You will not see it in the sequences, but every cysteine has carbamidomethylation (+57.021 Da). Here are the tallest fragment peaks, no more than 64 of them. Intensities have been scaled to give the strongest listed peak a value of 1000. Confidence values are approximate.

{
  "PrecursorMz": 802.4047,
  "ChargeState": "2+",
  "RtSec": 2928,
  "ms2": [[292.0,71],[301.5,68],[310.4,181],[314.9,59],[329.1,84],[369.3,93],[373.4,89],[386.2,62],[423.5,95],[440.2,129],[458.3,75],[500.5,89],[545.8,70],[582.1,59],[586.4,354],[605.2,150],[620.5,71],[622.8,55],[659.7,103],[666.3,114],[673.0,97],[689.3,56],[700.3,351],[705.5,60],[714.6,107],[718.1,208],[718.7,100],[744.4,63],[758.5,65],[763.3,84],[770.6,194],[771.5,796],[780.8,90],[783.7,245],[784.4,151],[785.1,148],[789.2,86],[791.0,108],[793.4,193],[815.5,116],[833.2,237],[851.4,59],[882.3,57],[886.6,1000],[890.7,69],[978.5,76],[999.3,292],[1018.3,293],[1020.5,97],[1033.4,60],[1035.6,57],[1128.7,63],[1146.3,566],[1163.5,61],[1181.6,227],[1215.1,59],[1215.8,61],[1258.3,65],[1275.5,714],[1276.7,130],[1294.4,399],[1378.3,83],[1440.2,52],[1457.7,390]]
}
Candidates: {"ATGVEFLDGQYLYK": "99%"}
Molecular formula: C75H110N16O23 | Precursor mass error: +1.2 ppm | Intensity explained: 65% | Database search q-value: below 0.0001 | Order not fixed by the main ion series: A1-V4, G9-Q10
Peak annotations: 292.0 [y2-H2O], 329.1 [b4], 440.2 [b5-H2O], 458.3 [b5], 500.5 [y8++], 586.4 [y4], 605.2 [b6], 700.3 [b7-H2O], 718.1 [b7], 771.5 [y6], 793.4 [parent-H2O++], 833.2 [b8], 886.6 [y7], 999.3 [y8], 1018.3 [b10], 1128.7 [y9-H2O], 1146.3 [y9], 1163.5 [b11-H2O], 1181.6 [b11], 1275.5 [y10], 1276.7 [y10 iso1], 1294.4 [b12], 1457.7 [b13]

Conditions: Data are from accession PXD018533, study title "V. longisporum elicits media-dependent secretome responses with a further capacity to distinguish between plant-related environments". The sample was prepared from Verticillium longisporum. Sample details: strain: Vl43; material: culture supernatant (exoproteome); medium: simulated xylem medium; time: 4 days in test medium after 4 days pre-culture. Cleaved with trypsin. Setup: LTQ Orbitrap Velos, CID. The fragment scans are low resolution (about ±0.5 m/z).